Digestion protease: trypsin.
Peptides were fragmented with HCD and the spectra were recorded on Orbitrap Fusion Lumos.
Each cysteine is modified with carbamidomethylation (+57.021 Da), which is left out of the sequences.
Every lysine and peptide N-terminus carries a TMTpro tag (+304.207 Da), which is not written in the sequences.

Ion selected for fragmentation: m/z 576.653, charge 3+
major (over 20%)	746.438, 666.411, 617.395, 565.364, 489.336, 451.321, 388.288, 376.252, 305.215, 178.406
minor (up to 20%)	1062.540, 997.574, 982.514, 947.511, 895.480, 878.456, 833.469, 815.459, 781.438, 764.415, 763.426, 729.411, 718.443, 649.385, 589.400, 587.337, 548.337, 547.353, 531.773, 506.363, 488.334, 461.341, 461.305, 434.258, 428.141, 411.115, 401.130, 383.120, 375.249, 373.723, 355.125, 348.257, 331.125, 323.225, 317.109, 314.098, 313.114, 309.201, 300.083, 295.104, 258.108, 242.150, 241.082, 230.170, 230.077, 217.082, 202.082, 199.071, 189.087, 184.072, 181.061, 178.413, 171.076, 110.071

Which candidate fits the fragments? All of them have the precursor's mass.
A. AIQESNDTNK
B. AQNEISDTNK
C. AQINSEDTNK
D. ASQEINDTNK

AIQESNDTNK, candidate A.

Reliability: 99%
What each peak is:
y1	451.32
y2	565.36
y3	666.41
y4	781.44
y5	895.48
y6	982.51
b1	376.25
b2	489.34
b3	617.40
b4	746.44
b5	833.47
b6	947.51
b7	1062.54
y2-H2O	547.35
y2-NH3	548.34
y3-NH3	649.39
y4-H2O	763.43
y4-NH3	764.42
y5-NH3	878.46
b4-NH3	729.41
b5-H2O	815.46
a1	348.26
a2	461.34
a3	589.40
a4	718.44
int. SN-H2O	184.07
int. ES-CO	189.09
int. ES-H2O	199.07
int. SN	202.08
int. ES	217.08
int. ND	230.08
int. IQ	242.15
int. QE	258.11
int. ESN-H2O	313.11
int. SND	317.11
int. ESN	331.13
whole tag	305.22